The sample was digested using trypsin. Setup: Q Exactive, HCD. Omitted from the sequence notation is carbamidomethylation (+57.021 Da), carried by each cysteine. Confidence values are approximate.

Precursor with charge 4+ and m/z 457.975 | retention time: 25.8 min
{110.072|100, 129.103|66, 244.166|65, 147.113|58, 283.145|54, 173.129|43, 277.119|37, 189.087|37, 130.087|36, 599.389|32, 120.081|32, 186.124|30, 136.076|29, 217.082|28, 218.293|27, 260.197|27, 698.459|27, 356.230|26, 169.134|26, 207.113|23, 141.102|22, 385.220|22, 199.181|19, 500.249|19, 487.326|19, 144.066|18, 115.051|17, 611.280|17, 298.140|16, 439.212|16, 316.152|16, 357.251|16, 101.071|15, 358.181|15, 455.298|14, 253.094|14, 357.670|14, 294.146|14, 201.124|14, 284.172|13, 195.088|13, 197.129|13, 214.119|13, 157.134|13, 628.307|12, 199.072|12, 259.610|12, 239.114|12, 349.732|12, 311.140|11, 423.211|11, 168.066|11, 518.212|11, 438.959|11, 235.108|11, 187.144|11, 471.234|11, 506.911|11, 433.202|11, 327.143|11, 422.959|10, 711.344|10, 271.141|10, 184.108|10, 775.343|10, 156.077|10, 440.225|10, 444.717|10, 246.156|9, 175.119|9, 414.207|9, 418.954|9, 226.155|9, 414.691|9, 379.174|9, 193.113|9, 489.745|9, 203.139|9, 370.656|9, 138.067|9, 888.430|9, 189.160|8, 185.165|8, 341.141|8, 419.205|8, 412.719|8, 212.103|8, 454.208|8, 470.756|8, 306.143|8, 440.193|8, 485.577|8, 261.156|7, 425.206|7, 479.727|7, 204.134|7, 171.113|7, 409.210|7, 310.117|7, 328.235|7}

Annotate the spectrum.
147.113: y1, 284.172: y2, 385.220: y3, 193.113: y3++, 500.249: y4, 628.307: y5, 775.343: y6, 888.430: y7, 444.717: y7++, 506.911: y13+++, 212.103: b2, 379.174: b7++, 414.691: b8++, 471.234: b9++, 129.103: y1-H2O, 130.087: y1-NH3, 611.280: y5-NH3, 306.143: y5-NH3++, 711.344: y6-CH4SO, 412.719: y7-CH4SO++, 294.146: b3-NH3, 370.656: b7-NH3++, 184.108: a2, 310.117: internal-HN[Deamidated]G, 101.071: imm. Q, 110.072: imm. H

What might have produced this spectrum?
NPVHN[Deamidated]GHALLM[Oxidation]QDTHK 0.90

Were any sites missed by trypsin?
None were missed.